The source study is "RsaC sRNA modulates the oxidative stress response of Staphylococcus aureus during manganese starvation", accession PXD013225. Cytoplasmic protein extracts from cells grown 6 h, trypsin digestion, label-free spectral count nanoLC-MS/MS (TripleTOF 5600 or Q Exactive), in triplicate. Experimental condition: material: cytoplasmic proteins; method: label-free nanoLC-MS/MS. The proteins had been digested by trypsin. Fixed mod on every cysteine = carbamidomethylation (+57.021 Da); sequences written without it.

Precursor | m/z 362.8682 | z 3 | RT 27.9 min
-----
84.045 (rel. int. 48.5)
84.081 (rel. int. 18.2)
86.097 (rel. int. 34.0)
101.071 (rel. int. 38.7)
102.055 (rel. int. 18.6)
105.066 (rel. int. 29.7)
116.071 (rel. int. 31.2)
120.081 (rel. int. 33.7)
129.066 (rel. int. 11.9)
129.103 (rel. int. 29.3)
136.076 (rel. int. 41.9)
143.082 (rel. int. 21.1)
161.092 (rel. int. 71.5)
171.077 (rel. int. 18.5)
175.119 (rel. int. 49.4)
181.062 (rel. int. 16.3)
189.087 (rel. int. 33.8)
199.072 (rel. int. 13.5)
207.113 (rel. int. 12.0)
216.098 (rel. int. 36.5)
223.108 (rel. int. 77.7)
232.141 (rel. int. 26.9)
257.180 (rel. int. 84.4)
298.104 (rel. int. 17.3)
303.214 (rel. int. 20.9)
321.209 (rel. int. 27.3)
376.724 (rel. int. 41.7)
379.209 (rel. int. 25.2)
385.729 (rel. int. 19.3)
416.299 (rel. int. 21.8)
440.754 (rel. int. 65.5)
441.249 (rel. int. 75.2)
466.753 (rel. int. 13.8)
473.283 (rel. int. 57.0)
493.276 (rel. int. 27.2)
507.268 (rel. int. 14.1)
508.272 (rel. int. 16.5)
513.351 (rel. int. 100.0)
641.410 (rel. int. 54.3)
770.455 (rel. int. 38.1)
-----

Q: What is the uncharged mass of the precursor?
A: Taking the proton mass 1.00728 off the m/z and then multiplying by 3 gives 1085.583 Da.

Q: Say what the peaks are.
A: 175.119 is y1, 303.214 is y2, 416.299 is y3, 513.351 is y4, 257.180 is y4++, 641.410 is y6, 321.209 is y6++, 770.455 is y7, 385.729 is y7++, 493.276 is y9++, 189.087 is b2, 376.724 is y7-H2O++, 440.754 is y8-H2O++, 441.249 is y8-NH3++, 171.077 is b2-H2O, 161.092 is a2, 129.066 is GA internal, 216.098 is SQ internal, 84.045 is E-H2O immonium, 84.081 is K-NH3 immonium, 86.097 is L/I immonium, 101.071 is Q immonium, 102.055 is E immonium

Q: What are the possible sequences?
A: TSQEGAPLKR, 99%

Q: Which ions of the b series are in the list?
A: b2.

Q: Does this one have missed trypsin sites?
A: The count is 1, after K9.

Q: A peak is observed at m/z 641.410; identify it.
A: m/z 641.410 is labelled y6, which refers to the last 6 residues (GAPLKR), charge 1+.